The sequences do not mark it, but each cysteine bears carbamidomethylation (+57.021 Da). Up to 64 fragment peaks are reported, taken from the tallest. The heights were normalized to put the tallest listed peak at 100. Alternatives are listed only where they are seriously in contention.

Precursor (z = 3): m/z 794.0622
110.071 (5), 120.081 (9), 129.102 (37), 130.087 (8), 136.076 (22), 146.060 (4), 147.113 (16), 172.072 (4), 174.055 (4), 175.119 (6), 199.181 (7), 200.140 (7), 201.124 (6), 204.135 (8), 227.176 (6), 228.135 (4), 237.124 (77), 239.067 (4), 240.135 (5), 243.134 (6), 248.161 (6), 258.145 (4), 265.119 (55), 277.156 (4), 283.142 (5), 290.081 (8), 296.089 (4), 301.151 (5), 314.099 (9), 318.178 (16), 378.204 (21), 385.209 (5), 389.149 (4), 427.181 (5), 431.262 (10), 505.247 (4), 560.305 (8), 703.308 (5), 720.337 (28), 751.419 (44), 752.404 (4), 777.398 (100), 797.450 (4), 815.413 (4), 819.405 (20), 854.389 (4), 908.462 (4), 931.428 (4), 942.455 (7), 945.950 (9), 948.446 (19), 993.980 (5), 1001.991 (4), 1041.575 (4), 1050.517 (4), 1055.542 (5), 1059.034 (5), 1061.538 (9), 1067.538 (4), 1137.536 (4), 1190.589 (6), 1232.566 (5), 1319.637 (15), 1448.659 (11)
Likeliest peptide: TYLLAQNKEEELEVCELNGK
Reliability: confident
Close rivals: none
Modifications: only the fixed ones | Formula: C102H166N26O37S | Calculated monoisotopic mass: 2379.1628 Da | Error: +0.8 ppm | Backbone bonds with an ion: 11 of 19
Peak annotations: 147.113 y1, 204.135 y2, 318.178 y3, 431.262 y4, 560.305 y5, 720.337 y6, 819.405 y7, 948.446 y8, 1448.659 y12, 1001.991 y17^2, 265.119 b2, 378.204 b3, 129.102 y1-18, 130.087 y1-17, 301.151 y3-17, 703.308 y6-17, 931.428 y8-17, 237.124 a2, 1190.589 precursor^2, 172.072 internal NG, 199.181 internal LL-28, 200.140 internal LN-28, 227.176 internal LL, 228.135 internal LN, 240.135 internal KE-18, 243.134 internal EL, 258.145 internal KE, 277.156 internal YL, 290.081 internal CE, 389.149 internal EVC, 136.076 imm(Y)

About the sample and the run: This sample is of Borreliella burgdorferi origin.